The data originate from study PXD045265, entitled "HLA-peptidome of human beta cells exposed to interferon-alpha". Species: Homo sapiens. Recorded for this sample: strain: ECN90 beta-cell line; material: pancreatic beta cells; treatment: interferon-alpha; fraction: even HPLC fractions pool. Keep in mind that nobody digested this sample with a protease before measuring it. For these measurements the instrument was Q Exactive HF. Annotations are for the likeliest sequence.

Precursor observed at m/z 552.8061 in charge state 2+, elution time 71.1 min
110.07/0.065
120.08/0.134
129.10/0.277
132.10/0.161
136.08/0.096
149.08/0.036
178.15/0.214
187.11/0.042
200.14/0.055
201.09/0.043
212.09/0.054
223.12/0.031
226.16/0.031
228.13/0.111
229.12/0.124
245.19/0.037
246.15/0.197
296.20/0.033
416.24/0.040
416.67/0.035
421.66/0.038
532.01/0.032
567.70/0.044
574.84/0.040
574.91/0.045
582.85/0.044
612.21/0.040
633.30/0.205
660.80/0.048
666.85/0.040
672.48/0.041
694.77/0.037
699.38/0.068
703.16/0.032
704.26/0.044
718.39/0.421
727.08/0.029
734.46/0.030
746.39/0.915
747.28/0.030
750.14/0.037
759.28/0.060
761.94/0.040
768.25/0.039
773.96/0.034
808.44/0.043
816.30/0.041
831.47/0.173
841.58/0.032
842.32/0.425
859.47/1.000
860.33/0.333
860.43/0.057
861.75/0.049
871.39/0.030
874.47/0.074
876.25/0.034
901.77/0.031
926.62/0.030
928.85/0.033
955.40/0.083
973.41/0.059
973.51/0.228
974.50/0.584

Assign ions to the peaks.
y1 132.10 | y2 246.15 | b2 201.09 | b5 633.30 | b6 746.39 | b7 859.47 | b8 973.51 | y2-H2O 228.13 | y2-NH3 229.12 | a6 718.39 | a7 831.47 | F immonium 120.08

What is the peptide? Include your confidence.
1. AEREFILNL (very high, 98%)

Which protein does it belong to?
Neurolysin, mitochondrial (NLN, Q9BYT8), residues 332 to 340.

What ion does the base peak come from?
The peak at m/z 859.47 is the ion b7, which here means the first 7 residues (AEREFIL), charge 1+.